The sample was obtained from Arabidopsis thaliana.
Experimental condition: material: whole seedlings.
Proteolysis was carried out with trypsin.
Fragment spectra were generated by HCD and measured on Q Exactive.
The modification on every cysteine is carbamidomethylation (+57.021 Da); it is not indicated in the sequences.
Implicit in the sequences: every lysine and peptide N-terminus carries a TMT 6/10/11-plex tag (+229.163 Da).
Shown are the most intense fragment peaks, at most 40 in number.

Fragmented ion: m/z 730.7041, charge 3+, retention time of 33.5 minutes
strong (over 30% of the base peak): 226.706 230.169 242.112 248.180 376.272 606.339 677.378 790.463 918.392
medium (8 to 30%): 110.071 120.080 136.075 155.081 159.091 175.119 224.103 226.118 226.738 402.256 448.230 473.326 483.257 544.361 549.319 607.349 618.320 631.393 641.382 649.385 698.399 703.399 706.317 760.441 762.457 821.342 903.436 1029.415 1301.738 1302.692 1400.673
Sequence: TAFGAIPGSLQPDEELCR
Probability correct: 99%
Chemical formula: C92[13C]4H153N24[15N]O31S; Theoretical neutral mass: 2189.0990 Da; Intensity explained: 63%; Cleavages seen: 10 of 17; Order taken from the database: T1-A2, P7-Q11, L16-C17
What each peak is:
175.119  y1
448.230  y3
706.317  y5
821.342  y6
918.392  y7
402.256  b2
549.319  b3
606.339  b4
677.378  b5
790.463  b6
1029.415  y8-NH3
649.385  a5
762.457  a6
155.081  internal PG
224.103  internal PGS-H2O
226.118  internal QP
242.112  internal PGS
483.257  internal PGSLQ
120.080  imm(F)
230.169  whole tag
607.349  b4+i